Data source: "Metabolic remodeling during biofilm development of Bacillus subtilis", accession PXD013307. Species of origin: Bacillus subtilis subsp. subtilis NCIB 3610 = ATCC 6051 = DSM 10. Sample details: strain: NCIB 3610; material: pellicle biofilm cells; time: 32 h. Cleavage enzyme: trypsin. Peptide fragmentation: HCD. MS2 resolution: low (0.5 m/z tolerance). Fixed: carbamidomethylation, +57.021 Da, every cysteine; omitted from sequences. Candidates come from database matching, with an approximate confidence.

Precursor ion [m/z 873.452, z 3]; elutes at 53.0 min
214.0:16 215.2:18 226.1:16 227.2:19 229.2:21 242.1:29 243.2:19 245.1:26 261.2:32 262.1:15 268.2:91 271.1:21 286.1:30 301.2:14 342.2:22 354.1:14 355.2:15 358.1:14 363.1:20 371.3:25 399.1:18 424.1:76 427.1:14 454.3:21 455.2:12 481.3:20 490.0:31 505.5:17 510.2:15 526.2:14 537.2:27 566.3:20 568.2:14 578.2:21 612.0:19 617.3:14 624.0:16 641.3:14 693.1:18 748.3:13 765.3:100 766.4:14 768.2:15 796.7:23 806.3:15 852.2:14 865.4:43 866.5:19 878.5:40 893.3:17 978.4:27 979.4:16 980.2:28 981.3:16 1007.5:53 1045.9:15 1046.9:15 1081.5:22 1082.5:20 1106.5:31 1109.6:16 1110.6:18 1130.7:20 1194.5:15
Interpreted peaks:
363.1 → y3 +SEK
578.2 → y5 +SQ
693.1 → y6 +D
806.3 → y7 +L
893.3 → y8 +S
1081.5 → y10 +TS
641.3 → y12^2 +EA
454.3 → b4
568.2 → b5 +N
865.4 → b8 +PSI
490.0 → b9^2 +L
1109.6 → b10 +M
612.0 → b11^2 +L
866.5 → b8 iso1
Match: ALLRNPSILMLDEATSSLDSQSEK
Chance of being right: 99%
Cleavages seen: 13 of 23 | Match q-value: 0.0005 | Protein: Multidrug resistance ABC transporter ATP-binding/permease protein BmrA (bmrA, O06967) | Protein's organism: Bacillus subtilis | Neutral mass: 2617.334 Da | Stretches of unproven order: A1-R4, P6-I8, E13-A14, T15-S16, S20-Q21, S22-K24